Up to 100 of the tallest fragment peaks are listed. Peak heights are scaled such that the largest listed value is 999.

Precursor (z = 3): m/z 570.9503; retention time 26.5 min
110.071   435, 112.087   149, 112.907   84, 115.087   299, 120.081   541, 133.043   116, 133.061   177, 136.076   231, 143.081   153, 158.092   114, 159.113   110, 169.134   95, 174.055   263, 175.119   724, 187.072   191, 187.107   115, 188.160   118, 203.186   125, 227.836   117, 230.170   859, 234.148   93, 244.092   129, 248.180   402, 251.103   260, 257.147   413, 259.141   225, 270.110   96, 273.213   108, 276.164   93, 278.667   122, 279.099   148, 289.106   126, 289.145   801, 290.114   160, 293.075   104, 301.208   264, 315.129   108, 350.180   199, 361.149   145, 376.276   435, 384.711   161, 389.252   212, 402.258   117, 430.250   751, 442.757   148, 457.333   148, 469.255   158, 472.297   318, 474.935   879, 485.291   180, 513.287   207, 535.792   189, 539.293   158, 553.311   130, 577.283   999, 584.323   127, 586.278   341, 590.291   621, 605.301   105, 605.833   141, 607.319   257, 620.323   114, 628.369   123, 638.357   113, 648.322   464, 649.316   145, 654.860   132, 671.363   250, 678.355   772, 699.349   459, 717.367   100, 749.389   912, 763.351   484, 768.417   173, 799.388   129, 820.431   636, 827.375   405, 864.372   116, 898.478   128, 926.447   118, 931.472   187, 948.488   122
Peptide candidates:
* [TMT6plex]-AEM[Oxidation]ADQAAAW[Dioxidation]LTR: 0.90
Molecular formula: C69[13C]4H116N19[15N]O25S
Monoisotopic mass: 1709.8246 Da
Precursor error: +2.6 ppm
Bond coverage: 12 of 12
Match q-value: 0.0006
Residues whose order the peaks leave open: none
Marked peaks: [(112.087, "imm(R-NH3)"), (158.092, "y1-NH3"), (175.119, "y1"), (230.170, "whole tag"), (259.141, "y2-NH3"), (273.213, "a1"), (276.164, "y2"), (301.208, "b1"), (315.129, "internal-ADQ"), (361.149, "internal-AAW[Dioxidation]"), (389.252, "y3"), (402.258, "a2"), (430.250, "b2"), (513.287, "b3-CH4SO"), (577.283, "b3"), (584.323, "b4-CH4SO"), (590.291, "y4-NH3"), (607.319, "y4"), (620.323, "a4"), (648.322, "b4"), (678.355, "y5"), (699.349, "b5-CH4SO"), (749.389, "y6"), (763.351, "b5"), (820.431, "y7"), (931.472, "y8-NH3"), (948.488, "y8")]

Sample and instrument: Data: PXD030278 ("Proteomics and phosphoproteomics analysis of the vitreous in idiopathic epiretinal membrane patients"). The specimen is from Homo sapiens. Recorded for this sample: material: vitreous humor. Enzymatic digestion was performed using trypsin. The instrument was Orbitrap Exploris 480, and the fragmentation method was HCD.